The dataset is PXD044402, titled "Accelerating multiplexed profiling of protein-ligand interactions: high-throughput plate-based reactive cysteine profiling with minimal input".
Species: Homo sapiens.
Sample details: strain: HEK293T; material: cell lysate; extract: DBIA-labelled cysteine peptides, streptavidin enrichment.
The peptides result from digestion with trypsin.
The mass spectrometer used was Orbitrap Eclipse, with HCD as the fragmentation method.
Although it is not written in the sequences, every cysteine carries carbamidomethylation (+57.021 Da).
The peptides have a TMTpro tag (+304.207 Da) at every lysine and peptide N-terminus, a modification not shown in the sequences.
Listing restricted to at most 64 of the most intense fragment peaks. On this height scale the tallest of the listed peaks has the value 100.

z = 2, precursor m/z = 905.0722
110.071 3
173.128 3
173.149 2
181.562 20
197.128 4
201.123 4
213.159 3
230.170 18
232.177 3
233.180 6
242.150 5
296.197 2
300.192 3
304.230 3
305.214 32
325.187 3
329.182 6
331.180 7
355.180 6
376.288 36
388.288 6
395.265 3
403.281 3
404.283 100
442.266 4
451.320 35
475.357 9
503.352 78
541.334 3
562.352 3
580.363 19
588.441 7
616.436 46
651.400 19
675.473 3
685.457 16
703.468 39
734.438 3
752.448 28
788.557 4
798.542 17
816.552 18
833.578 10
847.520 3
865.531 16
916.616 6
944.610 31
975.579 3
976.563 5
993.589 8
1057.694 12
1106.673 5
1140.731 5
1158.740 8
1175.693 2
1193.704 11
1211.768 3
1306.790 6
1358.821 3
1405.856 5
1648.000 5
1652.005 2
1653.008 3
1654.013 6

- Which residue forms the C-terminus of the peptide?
  It is lysine (K).

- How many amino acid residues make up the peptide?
  It has 11 residues.

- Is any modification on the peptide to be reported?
  No reportable modification.

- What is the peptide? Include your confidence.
  VVISLQLTAEK
Conf.: confident, 99%
Other contenders: n/a

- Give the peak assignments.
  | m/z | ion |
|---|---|
| 451.32 | y1 |
| 580.36 | y2 |
| 651.40 | y3 |
| 752.45 | y4 |
| 865.53 | y5 |
| 993.59 | y6 |
| 1106.67 | y7 |
| 1193.70 | y8 |
| 1306.79 | y9 |
| 1405.86 | y10 |
| 404.28 | b1 |
| 503.35 | b2 |
| 616.44 | b3 |
| 703.47 | b4 |
| 816.55 | b5 |
| 944.61 | b6 |
| 1057.69 | b7 |
| 1158.74 | b8 |
| 1358.82 | b10 |
| 562.35 | y2-H2O |
| 734.44 | y4-H2O |
| 847.52 | y5-H2O |
| 975.58 | y6-H2O |
| 976.56 | y6-NH3 |
| 1175.69 | y8-H2O |
| 685.46 | b4-H2O |
| 798.54 | b5-H2O |
| 1140.73 | b8-H2O |
| 1211.77 | b9-H2O |
| 376.29 | a1 |
| 475.36 | a2 |
| 588.44 | a3 |
| 675.47 | a4 |
| 788.56 | a5 |
| 916.62 | a6 |
| 173.13 | internal-IS-CO |
| 201.12 | internal-IS |
| 213.16 | internal-VI |
| 242.15 | internal-LQ |
| 300.19 | internal-VIS |
| 329.18 | internal-SLQ |
| 442.27 | internal-ISLQ |
| 305.21 | tag ion |